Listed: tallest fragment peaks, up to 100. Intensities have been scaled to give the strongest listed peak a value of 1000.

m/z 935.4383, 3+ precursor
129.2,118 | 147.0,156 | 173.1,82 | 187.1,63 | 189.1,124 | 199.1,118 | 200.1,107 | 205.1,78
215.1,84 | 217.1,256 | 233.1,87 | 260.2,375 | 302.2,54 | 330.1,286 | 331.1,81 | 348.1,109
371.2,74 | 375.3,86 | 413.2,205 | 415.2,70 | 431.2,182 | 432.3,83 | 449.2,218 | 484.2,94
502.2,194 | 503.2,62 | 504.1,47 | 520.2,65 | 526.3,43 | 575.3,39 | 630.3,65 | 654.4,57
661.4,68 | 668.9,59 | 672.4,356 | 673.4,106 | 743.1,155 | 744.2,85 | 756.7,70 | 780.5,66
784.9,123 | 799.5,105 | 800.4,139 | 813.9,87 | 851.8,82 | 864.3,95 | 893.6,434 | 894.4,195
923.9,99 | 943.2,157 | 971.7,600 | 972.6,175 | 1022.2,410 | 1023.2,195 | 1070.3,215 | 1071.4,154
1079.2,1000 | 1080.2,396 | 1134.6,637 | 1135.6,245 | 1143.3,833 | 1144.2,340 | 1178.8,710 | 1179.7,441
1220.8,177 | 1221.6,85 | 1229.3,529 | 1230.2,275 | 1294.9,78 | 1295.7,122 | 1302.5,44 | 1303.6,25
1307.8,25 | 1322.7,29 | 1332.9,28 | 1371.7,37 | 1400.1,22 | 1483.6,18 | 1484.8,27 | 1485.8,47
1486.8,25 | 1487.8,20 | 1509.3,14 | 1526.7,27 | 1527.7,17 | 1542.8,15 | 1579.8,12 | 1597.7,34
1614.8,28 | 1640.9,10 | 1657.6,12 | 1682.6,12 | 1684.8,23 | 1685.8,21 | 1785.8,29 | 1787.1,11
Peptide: DTMTAQNTGVSTLYRN(+0.98)SYGAPAEDIK, 0.90
Elemental formula: C118H186N32O45S
Calculated monoisotopic mass: 2803.2971 Da
Mass error: -1.4 ppm
Matched intensity: 57%
Protein: Catenin delta-2 (Ctnnd2, O35927)
Protein positions: 1133-1158
Species: Mus musculus
Order taken from the database: D1-T2, S11-T12, R15-Y18, G19-A20, A22-E23
Matched peaks: y1-18 129.2; y1 147.0; a2 189.1; b2-18 199.1; b2 217.1; y2 260.2; b3-18 330.1; b3 348.1; y3 375.3; b4-18 431.2; b4 449.2; b5-18 502.2; b5-18 iso1 503.2; b5 520.2; y5 575.3; b6-18 630.3; y6-18 654.4; y6 672.4; y6 iso1 673.4; y13^2+ 743.1; y14^2+ 799.5; y8 800.4; y16^2+ 893.6; y17^2+ 943.2; y18^2+ 971.7; y19^2+ 1022.2; y20^2+ 1079.2; y21^2+ 1143.3; y22^2+ 1178.8; y23^2+ 1229.3; y24^2+ 1294.9; b13-18 1302.5; b13-18 iso1 1303.6; b14 1483.6; y13 1484.8; y14 1597.7; y16 1785.8

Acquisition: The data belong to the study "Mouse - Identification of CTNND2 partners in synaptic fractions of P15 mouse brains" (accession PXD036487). The sample is from Mus musculus. The peptides result from digestion with trypsin. Tandem mass spectra were obtained on Orbitrap Fusion by means of HCD fragmentation. Low-resolution MS/MS; allow 0.5 m/z on fragment masses.